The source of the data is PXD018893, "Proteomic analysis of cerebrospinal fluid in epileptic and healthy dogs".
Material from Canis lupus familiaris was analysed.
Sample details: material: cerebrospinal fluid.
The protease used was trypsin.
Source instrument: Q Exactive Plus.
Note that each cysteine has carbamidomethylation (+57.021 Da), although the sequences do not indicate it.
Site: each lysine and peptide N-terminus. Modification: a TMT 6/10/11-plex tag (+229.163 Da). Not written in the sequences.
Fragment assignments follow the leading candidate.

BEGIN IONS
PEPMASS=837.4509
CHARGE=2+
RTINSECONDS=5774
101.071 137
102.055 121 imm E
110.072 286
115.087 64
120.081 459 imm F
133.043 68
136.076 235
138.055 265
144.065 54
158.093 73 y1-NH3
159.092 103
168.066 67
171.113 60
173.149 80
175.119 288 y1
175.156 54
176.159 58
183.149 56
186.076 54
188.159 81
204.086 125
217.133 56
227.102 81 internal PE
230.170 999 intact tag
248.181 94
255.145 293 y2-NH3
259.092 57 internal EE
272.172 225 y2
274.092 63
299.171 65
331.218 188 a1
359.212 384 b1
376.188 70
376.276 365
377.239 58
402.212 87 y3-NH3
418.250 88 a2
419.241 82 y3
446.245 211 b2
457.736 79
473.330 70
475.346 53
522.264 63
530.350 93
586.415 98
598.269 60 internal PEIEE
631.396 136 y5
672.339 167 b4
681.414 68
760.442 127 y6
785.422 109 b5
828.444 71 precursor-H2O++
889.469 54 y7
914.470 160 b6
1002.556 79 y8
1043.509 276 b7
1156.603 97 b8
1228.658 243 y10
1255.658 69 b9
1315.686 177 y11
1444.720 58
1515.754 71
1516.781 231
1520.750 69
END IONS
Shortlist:
#1 ESPEIEEIVFPR (prob. 0.99)
Formula: C73[13C]4H121N16[15N]O24 | Theoretical neutral mass: 1672.8875 Da | Mass error: -0.1 ppm | Taxon: Canis lupus | Observed mass: 1672.887 Da